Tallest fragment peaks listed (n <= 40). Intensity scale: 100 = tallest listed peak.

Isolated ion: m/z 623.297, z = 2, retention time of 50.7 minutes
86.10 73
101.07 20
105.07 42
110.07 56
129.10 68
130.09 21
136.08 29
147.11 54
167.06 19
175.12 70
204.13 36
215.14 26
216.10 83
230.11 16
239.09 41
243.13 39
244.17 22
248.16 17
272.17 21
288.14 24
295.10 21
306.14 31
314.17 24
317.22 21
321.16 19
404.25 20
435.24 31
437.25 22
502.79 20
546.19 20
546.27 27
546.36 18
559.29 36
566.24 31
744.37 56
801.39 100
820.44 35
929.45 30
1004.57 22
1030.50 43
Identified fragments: 101.07 = Q immonium; 136.08 = Y immonium; 175.12 = y1; 216.10 = b2; 272.17 = y2; 435.24 = y3; 744.37 = y6; 801.39 = y7; 929.45 = y8; 1030.50 = y9
Interpretation: SQTQGPPDYPR 0.99
Modifications: none
Calculated monoisotopic mass: 1244.5786 Da
Bonds covered: 7 of 10
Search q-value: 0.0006
Protein's organism: Homo sapiens
Specificity: one end was not made by the enzyme
Residues whose order the peaks leave open: S1-Q2, P6-D8

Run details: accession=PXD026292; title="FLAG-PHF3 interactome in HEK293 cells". Sample origin: Homo sapiens. The protease used was trypsin. The fragmentation method was HCD, and the measurements were made on Q Exactive.